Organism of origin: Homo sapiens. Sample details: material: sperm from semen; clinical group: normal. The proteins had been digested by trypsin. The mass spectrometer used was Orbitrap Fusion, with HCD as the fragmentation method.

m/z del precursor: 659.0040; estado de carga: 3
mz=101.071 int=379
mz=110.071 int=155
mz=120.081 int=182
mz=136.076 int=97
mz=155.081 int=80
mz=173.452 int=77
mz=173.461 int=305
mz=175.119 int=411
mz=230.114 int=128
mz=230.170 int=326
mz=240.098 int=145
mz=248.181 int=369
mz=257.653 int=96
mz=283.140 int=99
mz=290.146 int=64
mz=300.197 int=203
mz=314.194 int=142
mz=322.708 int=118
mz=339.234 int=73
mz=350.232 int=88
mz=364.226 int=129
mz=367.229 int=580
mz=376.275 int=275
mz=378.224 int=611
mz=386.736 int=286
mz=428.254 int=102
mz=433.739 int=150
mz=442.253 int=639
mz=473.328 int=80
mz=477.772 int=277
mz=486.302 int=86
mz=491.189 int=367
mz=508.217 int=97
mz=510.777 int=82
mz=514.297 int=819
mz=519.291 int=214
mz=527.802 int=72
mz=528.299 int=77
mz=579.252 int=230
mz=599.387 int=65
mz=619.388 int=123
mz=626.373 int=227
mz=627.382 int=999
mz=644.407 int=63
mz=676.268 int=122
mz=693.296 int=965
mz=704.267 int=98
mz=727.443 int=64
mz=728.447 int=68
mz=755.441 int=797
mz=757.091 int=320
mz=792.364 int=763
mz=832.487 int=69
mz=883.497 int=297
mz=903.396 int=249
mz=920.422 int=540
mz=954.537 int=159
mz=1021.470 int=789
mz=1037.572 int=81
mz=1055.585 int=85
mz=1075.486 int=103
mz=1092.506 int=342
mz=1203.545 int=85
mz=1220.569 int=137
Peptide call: [TMT6plex]-HFLQQATQVNAW[Dioxidation]DR - fairly high
Mods: a TMT 6/10/11-plex tag on the N-terminus and dioxidation on W12 | Monoisotopic mass: 1973.9911 Da | Error: -0.5 ppm | Explained intensity: 78% | Bond coverage: 13 of 13 | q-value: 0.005 | From protein: Nuclear pore glycoprotein p62 (NUP62, P37198) | Position in protein: 350-363 | Organism: Homo sapiens | Residues the ladder does not order: none
Fragment ions:
101.07 Imm-Q
110.07 Imm-H
120.08 Imm-F
175.12 y1
230.11 int. TQ
230.17 cleaved tag
257.65 b2++
290.15 y2
314.19 b3++
339.23 a1
367.23 b1
378.22 b4++
433.74 b5-NH3++
442.25 b5++
477.77 b6++
486.30 a2
491.19 y3-NH3
508.22 y3
514.30 b2
519.29 b7-H2O++
528.30 b7++
579.25 y4
599.39 a3
627.38 b3
676.27 y5-NH3
693.30 y5
727.44 a4
755.44 b4
792.36 y6
883.50 b5
903.40 y7-NH3
920.42 y7
954.54 b6
1021.47 y8
1037.57 b7-H2O
1055.59 b7
1075.49 y9-NH3
1092.51 y9
1203.55 y10-NH3
1220.57 y10